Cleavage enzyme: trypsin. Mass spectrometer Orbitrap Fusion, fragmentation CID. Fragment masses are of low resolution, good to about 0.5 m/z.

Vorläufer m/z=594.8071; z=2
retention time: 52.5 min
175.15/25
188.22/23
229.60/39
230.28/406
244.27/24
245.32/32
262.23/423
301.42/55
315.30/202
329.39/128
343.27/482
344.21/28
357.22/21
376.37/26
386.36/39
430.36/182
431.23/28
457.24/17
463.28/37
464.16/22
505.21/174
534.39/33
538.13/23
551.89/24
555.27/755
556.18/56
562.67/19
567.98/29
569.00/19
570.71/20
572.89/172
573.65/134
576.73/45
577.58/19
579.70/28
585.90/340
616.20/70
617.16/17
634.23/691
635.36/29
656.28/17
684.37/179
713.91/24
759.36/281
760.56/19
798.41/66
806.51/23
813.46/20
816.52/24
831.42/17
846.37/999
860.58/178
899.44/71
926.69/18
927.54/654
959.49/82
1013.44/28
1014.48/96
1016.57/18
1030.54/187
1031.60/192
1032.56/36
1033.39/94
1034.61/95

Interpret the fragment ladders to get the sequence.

The precursor, m/z 594.8071 with charge state 2+, has neutral mass 1187.600 Da.

y series | from C-terminus | start H2O + H+ (19.018):
y1 175.15: +156.13 = R
y2 262.23: +87.08 = S
y4 505.21: +242.98 = perhaps D + Q, or E + N, or G + W, or R + S (order unknown)
y5 634.23: +129.02 = E
y7 846.37: +212.14 = perhaps D + P, or L/I + V (order unknown)
End of the y ladder to MH+: 342.24 = L/I with the terminal +229.16

The b ladder begins at 1.007 (a proton) and is read from the N-terminus:
b1 343.27: +342.26 = L/I with the terminal +229.16
b3 555.27: +212.00 = perhaps D + P, or L/I + V (order unknown)
b4 684.37: +129.10 = E
b5 798.41: +114.04 = N
b6 927.54: +129.13 = E
b7 1014.48: +86.94 = S
Taking water and the last b ion from MH+ leaves 156.12 = R

These singly charged ions give only part of the sequence: (tmt)-L[212.00 Da]ENESR. Mass does not tell L from I, so L stands for either.

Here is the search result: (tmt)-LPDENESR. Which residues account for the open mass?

PD accounts for the 212.00 gap (calc. 212.080).
Total: 1187.599 Da calculated, 1187.600 Da from the precursor.

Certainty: 99%
Marked peaks: 846.37: y7, 555.27: b3, 634.23: y5, 927.54: b6, 343.27: b1, 262.23: y2, 585.90: precursor-18^2, 315.30: a1, 684.37: b4, 505.21: y4, 1014.48: b7, 899.44: a6, 616.20: y5-18, 798.41: b5, 556.18: b3 isotope, 635.36: y5 isotope, 175.15: y1